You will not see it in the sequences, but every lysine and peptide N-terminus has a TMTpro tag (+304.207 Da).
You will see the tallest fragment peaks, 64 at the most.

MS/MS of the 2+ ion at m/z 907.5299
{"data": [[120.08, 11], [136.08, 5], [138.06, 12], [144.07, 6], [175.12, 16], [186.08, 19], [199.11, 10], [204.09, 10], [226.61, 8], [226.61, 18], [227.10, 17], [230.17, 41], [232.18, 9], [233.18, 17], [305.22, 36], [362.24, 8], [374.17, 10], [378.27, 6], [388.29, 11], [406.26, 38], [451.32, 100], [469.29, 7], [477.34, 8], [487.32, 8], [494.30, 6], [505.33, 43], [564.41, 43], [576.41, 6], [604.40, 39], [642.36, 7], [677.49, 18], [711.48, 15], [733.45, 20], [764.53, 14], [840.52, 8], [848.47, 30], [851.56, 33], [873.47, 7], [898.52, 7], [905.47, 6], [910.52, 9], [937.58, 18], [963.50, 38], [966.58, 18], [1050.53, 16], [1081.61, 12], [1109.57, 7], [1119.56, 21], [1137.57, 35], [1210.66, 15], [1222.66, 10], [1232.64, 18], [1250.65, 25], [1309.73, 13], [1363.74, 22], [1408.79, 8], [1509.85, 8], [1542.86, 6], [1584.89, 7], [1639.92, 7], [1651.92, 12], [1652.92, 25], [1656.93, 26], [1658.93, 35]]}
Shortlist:
1) TVVEDDSSLIK (99%)
Calculated monoisotopic mass: 1813.0330 Da; Share of listed intensity explained: 62%; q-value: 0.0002; Protein match: 2-5A-dependent ribonuclease (Rnasel, Q05921); Protein positions: 21-31; Stretches of unproven order: none
Explained peaks: {"451.32": "y1", "564.41": "y2", "677.49": "y3", "764.53": "y4", "851.56": "y5", "966.58": "y6", "1081.61": "y7", "1210.66": "y8", "1309.73": "y9", "1408.79": "y10", "406.26": "b1", "505.33": "b2", "604.40": "b3", "733.45": "b4", "848.47": "b5", "963.50": "b6", "1050.53": "b7", "1137.57": "b8", "1250.65": "b9", "1363.74": "b10", "487.32": "b2-18", "1119.56": "b8-18", "1232.64": "b9-18", "378.27": "a1", "477.34": "a2", "576.41": "a3", "1109.57": "a8", "1222.66": "a9", "898.52": "precursor-18^2+", "305.22": "intact tag"}

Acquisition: The sample is from Mus musculus. The sample: run type: fraction series; material: neocortex; fraction: basic pH fraction 54. Proteolysis: trypsin. Acquisition details: instrument Orbitrap Exploris 480, fragmentation HCD.